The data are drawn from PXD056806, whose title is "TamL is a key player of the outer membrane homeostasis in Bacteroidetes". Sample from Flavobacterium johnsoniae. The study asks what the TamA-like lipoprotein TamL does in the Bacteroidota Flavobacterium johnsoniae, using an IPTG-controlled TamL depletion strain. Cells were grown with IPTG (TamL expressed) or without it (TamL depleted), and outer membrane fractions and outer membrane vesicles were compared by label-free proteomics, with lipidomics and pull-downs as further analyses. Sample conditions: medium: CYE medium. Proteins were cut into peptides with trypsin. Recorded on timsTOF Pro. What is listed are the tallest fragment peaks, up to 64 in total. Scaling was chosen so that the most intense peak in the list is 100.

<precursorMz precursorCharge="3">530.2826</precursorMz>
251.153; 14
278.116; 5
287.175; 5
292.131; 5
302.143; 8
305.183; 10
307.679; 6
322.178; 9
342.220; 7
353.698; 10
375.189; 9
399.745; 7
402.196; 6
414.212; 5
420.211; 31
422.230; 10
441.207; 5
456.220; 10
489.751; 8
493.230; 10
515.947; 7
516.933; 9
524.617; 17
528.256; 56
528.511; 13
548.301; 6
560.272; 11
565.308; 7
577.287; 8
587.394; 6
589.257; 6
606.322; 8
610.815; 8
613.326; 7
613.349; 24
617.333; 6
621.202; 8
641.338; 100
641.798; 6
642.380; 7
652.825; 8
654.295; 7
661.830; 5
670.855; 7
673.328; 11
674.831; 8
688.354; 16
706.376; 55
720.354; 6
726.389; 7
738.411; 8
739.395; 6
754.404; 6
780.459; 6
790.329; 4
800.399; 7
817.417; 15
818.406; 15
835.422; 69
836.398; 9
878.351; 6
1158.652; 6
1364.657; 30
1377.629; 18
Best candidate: HIYNLIETGKN(deam)GTK
Certainty: 0.98
Formula: C70H113N19O23
Precursor mass error: +0.2 ppm
Bond coverage: 10 of 13
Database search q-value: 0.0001
Neutral mass: 1587.826 Da
Ions assigned: 305.183 = y3 +GTK; 420.211 = y4 +N(deam); 548.301 = y5 +K; 706.376 = y7 +TG; 835.422 = y8 +E; 726.389 = y13++; 251.153 = b2 +HI; 414.212 = b3 +Y; 528.256 = b4 +N; 641.338 = b5 +L; 287.175 = y3-H2O; 402.196 = y4-H2O; 688.354 = y7-H2O; 817.417 = y8-H2O; 613.349 = a5; 278.116 = YN internal